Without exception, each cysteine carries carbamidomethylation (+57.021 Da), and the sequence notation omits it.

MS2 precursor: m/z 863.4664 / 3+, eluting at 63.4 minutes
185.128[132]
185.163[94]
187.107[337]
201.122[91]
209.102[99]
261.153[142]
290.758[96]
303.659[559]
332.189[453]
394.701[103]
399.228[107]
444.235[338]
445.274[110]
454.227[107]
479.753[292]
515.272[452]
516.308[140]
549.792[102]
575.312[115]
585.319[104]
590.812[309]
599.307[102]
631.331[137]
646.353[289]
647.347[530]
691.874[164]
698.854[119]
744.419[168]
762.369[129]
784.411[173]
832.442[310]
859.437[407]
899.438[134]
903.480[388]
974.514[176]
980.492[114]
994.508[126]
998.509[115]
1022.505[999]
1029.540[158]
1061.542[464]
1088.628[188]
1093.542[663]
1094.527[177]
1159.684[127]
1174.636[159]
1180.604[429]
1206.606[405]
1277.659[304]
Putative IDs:
  SVLDGLQADVVTLALAYDIDALANK - 99%
Modified residues: none
Monoisotopic mass: 2587.3745 Da
Precursor mass error: +1.1 ppm
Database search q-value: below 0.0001
Observed mass: 2587.377 Da
Order not fixed by the main ion series: S1-V2, L3-L6, Q7-A8, V11-L13, A14-L15, N24-K25
Fragment annotation: 261.153 -> y2, 332.189 -> y3, 445.274 -> y4, 516.308 -> y5, 631.331 -> y6, 744.419 -> y7, 859.437 -> y8, 1022.505 -> y9, 1093.542 -> y10, 1277.659 -> y12, 187.107 -> b2, 585.319 -> b6, 784.411 -> b8, 899.438 -> b9, 998.509 -> b10, 454.227 -> b5-18, 980.492 -> b10-18, 1180.604 -> b12-18, 185.128 -> internal-LA, 201.122 -> internal-VT

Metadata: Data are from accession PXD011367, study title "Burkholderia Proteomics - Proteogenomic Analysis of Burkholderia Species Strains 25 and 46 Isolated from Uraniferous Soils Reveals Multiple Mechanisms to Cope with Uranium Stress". The material is from Burkholderia sp. H5.7(2011). Conditions of this sample: strain: SRS-46; genome: SAMN08567954; material: cells; treatment: untreated (no uranium); dose: 0 µM uranium; time: 1 day; medium: 4 M medium with 0.04% yeast extract. Digested with trypsin. The measurements were made on Q Exactive.